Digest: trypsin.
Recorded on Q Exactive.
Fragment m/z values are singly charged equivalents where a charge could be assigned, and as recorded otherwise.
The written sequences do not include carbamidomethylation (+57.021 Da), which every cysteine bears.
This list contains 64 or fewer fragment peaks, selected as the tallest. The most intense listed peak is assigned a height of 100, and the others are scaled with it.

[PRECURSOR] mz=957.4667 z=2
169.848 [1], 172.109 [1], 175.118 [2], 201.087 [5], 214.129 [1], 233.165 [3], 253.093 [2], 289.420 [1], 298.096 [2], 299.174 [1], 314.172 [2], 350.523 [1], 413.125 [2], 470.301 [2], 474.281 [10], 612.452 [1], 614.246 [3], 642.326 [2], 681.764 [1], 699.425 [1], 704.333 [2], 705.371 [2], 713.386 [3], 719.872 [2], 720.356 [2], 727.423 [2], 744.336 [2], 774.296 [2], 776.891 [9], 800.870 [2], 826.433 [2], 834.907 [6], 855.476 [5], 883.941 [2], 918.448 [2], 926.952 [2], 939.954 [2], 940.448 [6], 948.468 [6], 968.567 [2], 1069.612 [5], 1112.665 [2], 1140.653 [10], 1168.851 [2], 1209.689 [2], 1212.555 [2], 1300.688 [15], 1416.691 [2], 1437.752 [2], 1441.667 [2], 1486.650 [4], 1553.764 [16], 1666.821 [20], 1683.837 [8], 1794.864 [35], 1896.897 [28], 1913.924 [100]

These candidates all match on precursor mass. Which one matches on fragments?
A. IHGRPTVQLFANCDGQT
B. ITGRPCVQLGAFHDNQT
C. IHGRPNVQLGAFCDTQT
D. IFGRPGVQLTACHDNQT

(D)
Ion matches (b and y): 2 for A, 7 for B, 2 for C and 13 for D.

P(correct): 99%
Labelled peaks: a2 = 233.165, int(CHD) = 413.125, b4 = 474.281, y5 = 614.246, b12-NH3++ = 642.326, a7 = 699.425, b7 = 727.423, y6 = 774.296, b14++ = 776.891, b8 = 855.476, prec-H2O++ = 948.468, b9 = 968.567, b10 = 1069.612, b11 = 1140.653, b12 = 1300.688, b13 = 1437.752, b15 = 1666.821, b16 = 1794.864, prec = 1913.924